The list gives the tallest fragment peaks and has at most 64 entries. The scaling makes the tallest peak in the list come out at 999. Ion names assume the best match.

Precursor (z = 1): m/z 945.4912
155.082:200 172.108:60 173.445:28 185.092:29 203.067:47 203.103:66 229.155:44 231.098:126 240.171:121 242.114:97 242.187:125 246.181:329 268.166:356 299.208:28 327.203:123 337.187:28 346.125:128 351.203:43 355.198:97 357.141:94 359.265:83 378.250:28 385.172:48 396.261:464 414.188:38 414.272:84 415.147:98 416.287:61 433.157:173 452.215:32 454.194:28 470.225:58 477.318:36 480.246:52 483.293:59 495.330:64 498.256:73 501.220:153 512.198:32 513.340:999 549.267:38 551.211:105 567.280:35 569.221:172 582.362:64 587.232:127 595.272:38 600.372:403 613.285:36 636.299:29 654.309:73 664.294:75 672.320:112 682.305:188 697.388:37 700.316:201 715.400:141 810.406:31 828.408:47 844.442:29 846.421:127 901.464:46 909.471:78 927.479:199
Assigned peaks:
| m/z | ion |
|---|---|
| 246.181 | y2 +KV |
| 359.265 | y3 +L |
| 416.287 | y4 +G |
| 513.340 | y5 +P |
| 600.372 | y6 +S |
| 715.400 | y7 +D |
| 844.442 | y8 +E |
| 231.098 | b2 +TE |
| 346.125 | b3 +D |
| 433.157 | b4 +S |
| 587.232 | b6 +PG |
| 700.316 | b7 +L |
| 828.408 | b8 +K |
| 582.362 | y6-18 |
| 697.388 | y7-18 |
| 415.147 | b4-18 |
| 512.198 | b5-18 |
| 569.221 | b6-18 |
| 682.305 | b7-18 |
| 810.406 | b8-18 |
| 203.103 | a2 |
| 672.320 | a7 |
| 927.479 | precursor-18 |
| 155.082 | int PG |
| 185.092 | int SP |
| 203.067 | int DS |
| 242.114 | int SPG |
| 242.187 | int LK |
| 268.166 | int PGL |
| 299.208 | int GLK |
| 355.198 | int SPGL |
| 357.141 | int DSPG |
| 396.261 | int PGLK |
Call: TEDSPGLKV
Assignment confidence: very strong, 99%
Modified residues: none
Share of listed intensity explained: 74%
Backbone bonds with an ion: 8 of 8
Protein match: Protein transport protein Sec61 subunit beta (SEC61B, P60468)
Protein positions: 60-68
Protein's organism: Homo sapiens

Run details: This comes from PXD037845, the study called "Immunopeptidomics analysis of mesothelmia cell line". The biological source of the sample is Homo sapiens. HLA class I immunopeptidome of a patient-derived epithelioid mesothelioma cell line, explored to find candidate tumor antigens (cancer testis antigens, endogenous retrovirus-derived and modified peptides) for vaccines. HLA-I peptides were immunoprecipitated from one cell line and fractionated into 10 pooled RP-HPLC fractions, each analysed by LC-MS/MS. The samples were not digested with a protease. The mass spectrometer used for acquisition was Orbitrap Fusion.